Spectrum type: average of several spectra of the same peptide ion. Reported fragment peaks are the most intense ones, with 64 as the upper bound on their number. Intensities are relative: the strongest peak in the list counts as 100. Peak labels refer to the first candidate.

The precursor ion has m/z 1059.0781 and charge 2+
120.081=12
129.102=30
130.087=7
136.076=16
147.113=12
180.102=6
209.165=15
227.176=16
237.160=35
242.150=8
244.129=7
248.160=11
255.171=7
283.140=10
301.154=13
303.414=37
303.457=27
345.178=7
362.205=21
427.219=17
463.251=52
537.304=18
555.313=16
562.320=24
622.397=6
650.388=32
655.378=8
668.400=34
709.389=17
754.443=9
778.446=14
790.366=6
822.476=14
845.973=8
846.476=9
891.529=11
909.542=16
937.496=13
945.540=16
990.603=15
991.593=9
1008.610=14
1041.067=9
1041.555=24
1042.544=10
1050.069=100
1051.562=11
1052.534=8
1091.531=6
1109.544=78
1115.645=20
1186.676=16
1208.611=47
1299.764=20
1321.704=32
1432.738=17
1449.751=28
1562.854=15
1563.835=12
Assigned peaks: 147.113: y1, 248.160: y2, 362.205: y3, 463.251: y4, 562.320: y5, 709.389: y6, 822.476: y7, 937.496: y8, 1052.534: y9, 1109.544: y10, 1208.611: y11, 1321.704: y12, 1449.751: y13, 1562.854: y14, 845.973: y15(2+), 255.171: b2, 427.219: b4, 555.313: b5, 668.400: b6, 909.542: b8, 1008.610: b9, 129.102: y1-H2O, 130.087: y1-NH3, 345.178: y3-NH3, 1091.531: y10-H2O, 1432.738: y13-NH3, 237.160: b2-H2O, 537.304: b5-H2O, 650.388: b6-H2O, 891.529: b8-H2O, 990.603: b9-H2O, 991.593: b9-NH3, 227.176: a2, 1050.069: p-H2O(2+), 242.150: int(IQ), 244.129: int(DK), 301.154: int(GDK), 120.081: F immonium, 846.476: y15(2+) iso1, 1563.835: y14 iso1
Peptide matches:
  [Acetyl]-VLGDKIQLVGDDLFVTNTK - high
PTMs: acetylation on the N-terminus; Elemental formula: C95H157N23O31; Calculated monoisotopic mass: 2116.1416 Da; Matched intensity: 75%; Bond coverage: 16 of 18; Protein match: Enolase (eno, P0A6P9); Position in protein: 307-325; Taxon: Escherichia coli

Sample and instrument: organism=Escherichia coli. Note that fragmentation was by HCD.